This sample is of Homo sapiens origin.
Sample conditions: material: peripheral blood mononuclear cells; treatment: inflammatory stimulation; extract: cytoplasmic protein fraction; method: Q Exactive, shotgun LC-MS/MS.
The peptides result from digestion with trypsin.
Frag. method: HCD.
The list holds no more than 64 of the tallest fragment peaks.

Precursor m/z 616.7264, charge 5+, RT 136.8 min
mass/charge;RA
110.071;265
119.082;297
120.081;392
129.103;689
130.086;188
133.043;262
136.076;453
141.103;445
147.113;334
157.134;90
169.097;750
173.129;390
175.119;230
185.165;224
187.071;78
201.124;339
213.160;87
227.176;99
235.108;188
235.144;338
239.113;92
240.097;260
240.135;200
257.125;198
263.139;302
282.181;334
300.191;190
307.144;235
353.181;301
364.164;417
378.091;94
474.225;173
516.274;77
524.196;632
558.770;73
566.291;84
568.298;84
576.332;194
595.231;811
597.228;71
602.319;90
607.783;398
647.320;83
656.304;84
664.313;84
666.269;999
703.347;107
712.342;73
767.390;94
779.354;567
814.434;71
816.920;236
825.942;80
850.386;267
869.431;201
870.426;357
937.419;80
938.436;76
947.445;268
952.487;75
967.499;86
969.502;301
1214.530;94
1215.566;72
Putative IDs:
1) QQLVDKHSTGGVGDKVSLVLAPALAAC[Carbamidomethyl]GC[Carbamidomethyl]K: 90%
Calculated monoisotopic mass: 3078.5954 Da; Precursor mass error: +0.1 ppm; Backbone bonds with an ion: 11 of 29; From protein: Thymidine phosphorylase (TYMP, P19971); Location: 110-139; Organism: Homo sapiens; Neutral mass: 3078.596 Da; Residues the ladder does not order: L3-V19, L20-A21
Peak identities: 147.113 = y1+, 307.144 = y2+, 364.164 = y3+, 524.196 = y4+, 595.231 = y5+, 666.269 = y6+, 779.354 = y7+, 850.386 = y8+, 947.445 = y9+, 474.225 = y9++, 566.291 = y11++, 257.125 = b2+, 129.103 = y1-H2O+, 130.086 = y1-NH3+, 239.113 = b2-H2O+, 240.097 = b2-NH3+, 353.181 = b3-NH3+, 703.347 = b14-NH3++, 767.390 = b15-NH3++, 816.920 = b16-NH3++, 141.103 = internal-AP-CO, 169.097 = internal-AP, 173.129 = internal-SL-CO, 185.165 = internal-LV-CO, 201.124 = internal-SL, 213.160 = internal-LV, 240.135 = internal-APA, 282.181 = internal-LAP, 300.191 = internal-VSL, 378.091 = internal-C[Carbamidomethyl]GC[Carbamidomethyl], 110.071 = imm H, 133.043 = imm C(cam)